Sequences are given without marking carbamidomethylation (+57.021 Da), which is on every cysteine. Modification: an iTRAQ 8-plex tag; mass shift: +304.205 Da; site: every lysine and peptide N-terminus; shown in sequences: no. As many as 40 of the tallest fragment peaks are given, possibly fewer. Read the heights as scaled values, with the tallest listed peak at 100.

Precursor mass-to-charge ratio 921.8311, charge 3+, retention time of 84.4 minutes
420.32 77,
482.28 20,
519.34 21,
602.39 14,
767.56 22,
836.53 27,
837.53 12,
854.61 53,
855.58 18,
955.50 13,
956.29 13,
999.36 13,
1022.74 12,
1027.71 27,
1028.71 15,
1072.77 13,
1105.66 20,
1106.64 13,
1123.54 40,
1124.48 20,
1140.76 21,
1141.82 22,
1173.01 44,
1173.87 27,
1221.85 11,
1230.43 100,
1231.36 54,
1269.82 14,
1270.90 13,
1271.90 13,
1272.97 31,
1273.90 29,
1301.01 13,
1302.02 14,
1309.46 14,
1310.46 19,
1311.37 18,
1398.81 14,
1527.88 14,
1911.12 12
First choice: DVTFSPATIEEELIKFCR (99%)
Molecular formula: C110[13C]14H199N29[15N]2O37S | Calculated monoisotopic mass: 2762.4774 Da | Precursor mass error: -2.2 ppm | Cleavages seen: 12 of 17 | Observed mass: 2762.471 Da | Residues whose order the peaks leave open: P6-A7, T8-I9, I14-K15, F16-R18
Interpreted peaks:
420.32 77 [b1],
482.28 20 [y3],
519.34 21 [b2],
602.39 14 [b3-H2O],
767.56 22 [b4],
836.53 27 [b5-H2O],
837.53 12 [b5-H2O M+1],
854.61 53 [b5],
855.58 18 [b5 M+1],
955.50 13 [y13 2+],
956.29 13 [none],
999.36 13 [y14 2+],
1022.74 12 [b7],
1027.71 27 [y5],
1028.71 15 [y5 M+1],
1072.77 13 [y15 2+],
1105.66 20 [b8-H2O],
1106.64 13 [b8-H2O M+1],
1123.54 40 [y16 2+ or b8],
1124.48 20 [none],
1140.76 21 [y6],
1141.82 22 [b15 2+],
1173.01 44 [y17 2+],
1173.87 27 [none],
1221.85 11 [none],
1230.43 100 [none],
1231.36 54 [none],
1269.82 14 [y7],
1270.90 13 [y7 M+1],
1271.90 13 [none],
1272.97 31 [none],
1273.90 29 [none],
1301.01 13 [none],
1302.02 14 [none],
1309.46 14 [none],
1310.46 19 [none],
1311.37 18 [none],
1398.81 14 [y8],
1527.88 14 [y9],
1911.12 12 [none]

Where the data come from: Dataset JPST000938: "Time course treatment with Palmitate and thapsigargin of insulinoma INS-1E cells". This one is from Rattus rattus. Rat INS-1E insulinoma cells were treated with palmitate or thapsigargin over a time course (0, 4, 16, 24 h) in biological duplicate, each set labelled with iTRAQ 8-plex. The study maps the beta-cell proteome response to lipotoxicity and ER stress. Sample details: material: INS-1E insulinoma cells; strain: INS-1E. The digest was prepared with trypsin. Data were collected with CID fragmentation on LTQ Orbitrap Velos. Fragment masses are of low resolution, good to about 0.5 m/z.